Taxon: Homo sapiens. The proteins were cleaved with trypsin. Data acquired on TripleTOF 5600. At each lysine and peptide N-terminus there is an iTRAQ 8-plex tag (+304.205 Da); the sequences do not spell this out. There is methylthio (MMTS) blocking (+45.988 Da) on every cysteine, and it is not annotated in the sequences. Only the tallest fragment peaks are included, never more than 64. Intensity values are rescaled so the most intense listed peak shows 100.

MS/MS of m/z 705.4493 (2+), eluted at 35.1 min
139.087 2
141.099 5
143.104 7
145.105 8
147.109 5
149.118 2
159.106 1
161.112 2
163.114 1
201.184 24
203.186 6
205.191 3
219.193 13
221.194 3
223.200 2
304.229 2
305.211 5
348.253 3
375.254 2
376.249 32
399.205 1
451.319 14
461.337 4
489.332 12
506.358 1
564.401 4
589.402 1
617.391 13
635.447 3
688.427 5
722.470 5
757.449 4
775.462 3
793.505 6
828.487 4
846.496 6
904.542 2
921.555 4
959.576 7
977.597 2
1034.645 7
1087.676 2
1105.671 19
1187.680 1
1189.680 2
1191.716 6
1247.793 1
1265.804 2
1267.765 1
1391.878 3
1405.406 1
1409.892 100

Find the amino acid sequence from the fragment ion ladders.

The neutral mass of the precursor (m/z 705.4493, 2+) is 1408.884 Da.

y series | from C-terminus | start H2O + H+ (19.018):
y1 451.319: +432.301 = K(+304.21)
y2 564.401: +113.082 = L/I
y4 722.470: +158.069 = possibly A + S, or G + T
y5 793.505: +71.035 = A
y7 1034.645: +241.140 = possibly L/I + Q
End of the y ladder to MH+: 375.25 = A with the terminal +304.21

b-ion series, N-terminus onward, starting at 1.007 (a proton):
b1 376.249: +375.242 = A with the terminal +304.21
b2 489.332: +113.083 = L/I
b3 617.391: +128.059 = Q
b4 688.427: +71.036 = A
b5 775.462: +87.035 = S
b6 846.496: +71.034 = A
b7 959.576: +113.080 = L/I
Beyond the last b ion, up to the whole peptide (MH+, less water): 432.30 = K(+304.21)

The peptide ALQASALK is the match, with a theoretical mass of 1408.886 Da. Note that the steps do not separate L from I.

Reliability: 99%
Annotated peaks: 1409.892 parent, 376.249 b1, 451.319 y1, 617.391 b3, 489.332 b2, 1034.645 y7, 959.576 b7, 793.505 y5, 846.496 b6, 305.211 intact tag, 688.427 b4, 722.470 y4, 564.401 y2, 461.337 a2, 828.487 b6-H2O, 757.449 b5-H2O, 775.462 b5, 348.253 a1, 904.542 y6-NH3, 589.402 a3